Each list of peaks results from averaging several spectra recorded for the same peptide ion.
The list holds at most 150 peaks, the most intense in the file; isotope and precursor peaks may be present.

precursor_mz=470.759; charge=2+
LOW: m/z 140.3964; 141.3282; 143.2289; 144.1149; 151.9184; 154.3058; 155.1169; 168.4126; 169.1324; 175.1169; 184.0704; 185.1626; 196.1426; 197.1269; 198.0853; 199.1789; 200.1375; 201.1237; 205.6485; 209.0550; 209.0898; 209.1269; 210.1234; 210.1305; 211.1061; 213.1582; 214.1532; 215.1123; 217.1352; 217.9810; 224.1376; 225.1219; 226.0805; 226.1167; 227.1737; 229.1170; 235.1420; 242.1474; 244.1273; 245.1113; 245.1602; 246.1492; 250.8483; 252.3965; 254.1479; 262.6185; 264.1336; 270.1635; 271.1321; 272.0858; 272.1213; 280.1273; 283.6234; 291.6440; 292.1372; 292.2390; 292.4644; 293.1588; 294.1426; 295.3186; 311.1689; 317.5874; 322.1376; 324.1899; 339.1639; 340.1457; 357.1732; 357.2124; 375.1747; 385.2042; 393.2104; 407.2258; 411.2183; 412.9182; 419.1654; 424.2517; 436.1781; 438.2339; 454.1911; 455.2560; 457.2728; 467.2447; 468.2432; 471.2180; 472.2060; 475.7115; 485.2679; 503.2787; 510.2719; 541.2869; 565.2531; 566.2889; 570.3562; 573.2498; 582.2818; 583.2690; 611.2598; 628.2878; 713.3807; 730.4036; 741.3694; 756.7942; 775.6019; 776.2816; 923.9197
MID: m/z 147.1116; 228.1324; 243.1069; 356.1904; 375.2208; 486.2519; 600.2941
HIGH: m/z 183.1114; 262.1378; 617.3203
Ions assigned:
ion	m/z
y1+	147.1116
a2+	183.1114
int(VL-CO)	185.1626
int(LN-CO)	200.1375
int(ID-CO)	201.1237
b2+	211.1061
int(VL)	213.1582
int(QI-CO)	214.1532
int(NQ-CO)	215.1123
int(LN)	228.1324
int(ID)	229.1170
int(QI)	242.1474
int(NQ)	243.1069
y2-H2O+	244.1273
y2-NH3+	245.1113
y2+	262.1378
b3+	324.1899
int(LNQ)	356.1904
int(QID)	357.1732
y3-H2O+	357.2124
y3+	375.2208
b4+	438.2339
int(VLNQ)	455.2560
int(NQID)	471.2180
y4-H2O+	485.2679
y4-NH3+	486.2519
y4+	503.2787
b5+	566.2889
y5-NH3+	600.2941
y5+	617.3203
y6-NH3+	713.3807
y6+	730.4036
Top candidate: Q(pyro)VLNQIDK - 0.99
Molecular formula: C41H69N11O14; Matched intensity: 68%; From protein: Alpha-2-HS-glycoprotein (Ahsg, P29699); Location: 58-65; Organism: Mus musculus

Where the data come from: The specimen is from Mus musculus. Ion dissociation was performed by HCD.